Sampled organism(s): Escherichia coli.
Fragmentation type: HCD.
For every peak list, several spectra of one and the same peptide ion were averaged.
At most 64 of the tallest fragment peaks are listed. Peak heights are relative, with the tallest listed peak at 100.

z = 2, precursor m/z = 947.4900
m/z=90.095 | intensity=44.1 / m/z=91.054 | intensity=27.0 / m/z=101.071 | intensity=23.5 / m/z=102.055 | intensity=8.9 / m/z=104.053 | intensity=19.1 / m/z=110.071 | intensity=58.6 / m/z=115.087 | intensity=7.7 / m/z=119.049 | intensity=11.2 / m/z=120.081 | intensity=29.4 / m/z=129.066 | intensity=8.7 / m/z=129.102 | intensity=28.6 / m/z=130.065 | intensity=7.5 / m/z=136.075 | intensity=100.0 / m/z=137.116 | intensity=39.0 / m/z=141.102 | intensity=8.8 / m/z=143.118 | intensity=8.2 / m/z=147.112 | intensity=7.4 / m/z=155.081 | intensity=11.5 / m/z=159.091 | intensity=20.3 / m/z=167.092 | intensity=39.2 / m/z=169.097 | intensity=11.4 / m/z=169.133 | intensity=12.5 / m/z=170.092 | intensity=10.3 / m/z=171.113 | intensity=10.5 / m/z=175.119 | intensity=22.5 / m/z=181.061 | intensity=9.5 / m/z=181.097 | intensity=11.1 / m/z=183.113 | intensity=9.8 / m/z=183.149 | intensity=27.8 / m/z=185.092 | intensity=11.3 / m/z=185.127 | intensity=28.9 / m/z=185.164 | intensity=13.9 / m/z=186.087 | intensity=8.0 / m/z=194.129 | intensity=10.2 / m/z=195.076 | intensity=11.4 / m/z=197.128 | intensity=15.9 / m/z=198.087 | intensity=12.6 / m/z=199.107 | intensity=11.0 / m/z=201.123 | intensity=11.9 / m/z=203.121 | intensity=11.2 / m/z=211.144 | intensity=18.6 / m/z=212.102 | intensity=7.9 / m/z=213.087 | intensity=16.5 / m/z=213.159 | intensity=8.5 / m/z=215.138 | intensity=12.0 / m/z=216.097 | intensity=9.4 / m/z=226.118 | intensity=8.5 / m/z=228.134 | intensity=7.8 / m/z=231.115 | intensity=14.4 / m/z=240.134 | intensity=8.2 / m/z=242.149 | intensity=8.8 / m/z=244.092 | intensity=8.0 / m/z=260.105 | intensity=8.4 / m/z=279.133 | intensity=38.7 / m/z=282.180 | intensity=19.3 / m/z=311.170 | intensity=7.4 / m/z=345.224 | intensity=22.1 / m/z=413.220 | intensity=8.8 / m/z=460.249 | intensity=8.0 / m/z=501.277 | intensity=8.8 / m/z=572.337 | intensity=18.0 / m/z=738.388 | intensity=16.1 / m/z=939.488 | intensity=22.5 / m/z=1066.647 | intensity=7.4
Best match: MQNTTHDNVILELTVR[Label:13C(6)15N(4)]
Reliability: possible
Other candidates: none
Identified fragments: Imm-Q = 101.071 | Imm-E = 102.055 | Imm-M = 104.053 | Imm-H = 110.071 | y(1) = 185.127 | b(2) = 260.105 | y(9) = 1066.647